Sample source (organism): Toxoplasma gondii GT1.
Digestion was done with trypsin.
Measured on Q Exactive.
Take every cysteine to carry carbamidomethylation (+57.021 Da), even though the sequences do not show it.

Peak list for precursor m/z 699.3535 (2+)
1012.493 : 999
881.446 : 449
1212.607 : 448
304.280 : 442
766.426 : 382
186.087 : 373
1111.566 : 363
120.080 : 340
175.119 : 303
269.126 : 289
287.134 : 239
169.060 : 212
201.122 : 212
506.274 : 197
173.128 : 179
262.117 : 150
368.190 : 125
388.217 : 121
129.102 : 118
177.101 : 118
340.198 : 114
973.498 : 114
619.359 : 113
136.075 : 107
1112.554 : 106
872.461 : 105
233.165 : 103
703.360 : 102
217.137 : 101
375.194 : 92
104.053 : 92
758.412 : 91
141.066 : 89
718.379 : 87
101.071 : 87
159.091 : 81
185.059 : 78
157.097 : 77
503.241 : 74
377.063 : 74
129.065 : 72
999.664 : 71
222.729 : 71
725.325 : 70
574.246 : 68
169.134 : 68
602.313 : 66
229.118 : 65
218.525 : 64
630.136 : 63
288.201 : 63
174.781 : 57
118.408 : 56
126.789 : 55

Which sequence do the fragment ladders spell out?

The precursor appears at m/z 699.3535 with charge 2+; its neutral mass is 1396.692 Da.

The y series is read from the C-terminus and starts from water plus a proton (19.018):
y1 175.119: +156.101 = R
y2 288.201: +113.082 = L/I
y4 506.274: +218.073 = a gap consistent with A + M(+15.99), or M + S
y5 619.359: +113.085 = L/I
y6 766.426: +147.067 = F
y7 881.446: +115.020 = D
y8 1012.493: +131.047 = M
y9 1111.566: +99.073 = V
y10 1212.607: +101.041 = T
How far from the last y ion to MH+? 185.09 = a gap consistent with A + N, or G + Q

b ladder as read from the N-terminus, with a proton (1.007) as the base:
b2 186.087: +185.080 = a gap consistent with A + N, or G + Q
b3 287.134: +101.047 = T

That gives (185.080 Da)TVMDFL(218.073 Da)LR; these steps do not settle the rest. Read L as L or I.

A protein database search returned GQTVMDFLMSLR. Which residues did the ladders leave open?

- GQ: calculated 185.080, observed 185.080
- MS: calculated 218.073, observed 218.073
Calculated mass 1396.684 Da; observed 1396.692 Da.

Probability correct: 99%
Annotation:
mz,ion
101.07,imm(Q)
104.05,imm(M)
120.08,imm(F)
169.06,b2-NH3
173.13,internal TV-CO
175.12,y1
186.09,b2
201.12,internal TV
269.13,b3-H2O
287.13,b3
288.20,y2
368.19,b4-H2O
506.27,y4
619.36,y5
766.43,y6
881.45,y7
1012.49,y8
1111.57,y9
1212.61,y10